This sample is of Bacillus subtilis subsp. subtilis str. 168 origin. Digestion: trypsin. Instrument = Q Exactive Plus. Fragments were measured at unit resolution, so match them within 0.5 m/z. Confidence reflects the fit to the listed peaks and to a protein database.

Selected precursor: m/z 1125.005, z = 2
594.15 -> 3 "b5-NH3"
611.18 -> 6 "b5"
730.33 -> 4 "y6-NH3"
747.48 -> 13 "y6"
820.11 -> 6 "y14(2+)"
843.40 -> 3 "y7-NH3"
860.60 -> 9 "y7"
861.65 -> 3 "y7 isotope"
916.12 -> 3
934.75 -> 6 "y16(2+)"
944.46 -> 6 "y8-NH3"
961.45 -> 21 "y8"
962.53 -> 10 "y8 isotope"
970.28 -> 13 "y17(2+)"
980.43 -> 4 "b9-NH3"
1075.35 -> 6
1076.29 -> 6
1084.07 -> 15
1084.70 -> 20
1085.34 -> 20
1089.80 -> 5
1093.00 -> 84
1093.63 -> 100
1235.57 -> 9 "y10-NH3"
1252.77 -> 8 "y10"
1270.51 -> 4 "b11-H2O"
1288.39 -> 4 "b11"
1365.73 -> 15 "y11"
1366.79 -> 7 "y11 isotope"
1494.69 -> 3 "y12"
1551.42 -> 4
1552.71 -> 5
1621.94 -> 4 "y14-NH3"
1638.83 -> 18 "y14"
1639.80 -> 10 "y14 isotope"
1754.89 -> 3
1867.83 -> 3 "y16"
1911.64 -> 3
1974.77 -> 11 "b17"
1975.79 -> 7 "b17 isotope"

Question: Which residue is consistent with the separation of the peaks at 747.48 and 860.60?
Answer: Delta = 113.12; match: leucine or isoleucine (L/I) (residue mass 113.08).

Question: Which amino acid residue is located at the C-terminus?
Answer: Lysine, written K.

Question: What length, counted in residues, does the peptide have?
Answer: 19 residues.

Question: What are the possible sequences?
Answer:
1) M[+15.9949]YANDSGELQYTLNNEDKK, probability 99%

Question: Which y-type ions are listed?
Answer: y6, y7, y8, y10, y11, y12, y14, y16 and y17.

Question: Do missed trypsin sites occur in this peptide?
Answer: After K18; 1 in total.

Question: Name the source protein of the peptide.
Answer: Methyl-accepting chemotaxis protein McpB (mcpB, P39215), residues 233 to 251.

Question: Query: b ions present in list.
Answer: b5, b11 and b17.